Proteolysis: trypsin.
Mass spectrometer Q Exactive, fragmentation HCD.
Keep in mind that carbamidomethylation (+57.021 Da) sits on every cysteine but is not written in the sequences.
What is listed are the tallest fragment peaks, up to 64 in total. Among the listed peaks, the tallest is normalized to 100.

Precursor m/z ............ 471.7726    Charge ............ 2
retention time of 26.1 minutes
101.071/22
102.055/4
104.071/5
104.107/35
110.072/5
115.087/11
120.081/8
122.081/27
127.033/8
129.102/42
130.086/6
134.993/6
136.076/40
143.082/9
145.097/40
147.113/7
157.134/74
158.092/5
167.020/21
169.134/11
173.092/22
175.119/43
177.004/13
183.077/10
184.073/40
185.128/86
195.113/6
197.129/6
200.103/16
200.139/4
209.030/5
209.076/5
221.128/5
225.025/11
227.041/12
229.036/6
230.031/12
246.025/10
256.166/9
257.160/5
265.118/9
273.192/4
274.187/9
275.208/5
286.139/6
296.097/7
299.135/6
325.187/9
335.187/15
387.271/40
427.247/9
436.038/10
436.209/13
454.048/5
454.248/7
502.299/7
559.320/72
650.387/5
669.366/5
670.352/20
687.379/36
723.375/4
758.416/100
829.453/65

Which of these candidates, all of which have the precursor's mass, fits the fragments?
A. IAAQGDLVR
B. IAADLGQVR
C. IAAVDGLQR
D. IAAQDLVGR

Candidate A.

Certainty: 99%
What each peak is: [(758.416, "y7+"), (185.128, "b2+"), (157.134, "a2+"), (559.320, "y5+"), (829.453, "y8+"), (175.119, "y1+"), (387.271, "y3+"), (687.379, "y6+"), (101.071, "imm. Q"), (670.352, "y6-NH3+"), (200.103, "internal AQ"), (335.187, "y6-H2O++"), (115.087, "internal AA-CO"), (256.166, "b3+"), (143.082, "internal AA"), (274.187, "y2+"), (502.299, "y4+"), (286.139, "internal GDL"), (158.092, "y1-NH3+"), (257.160, "y2-NH3+")]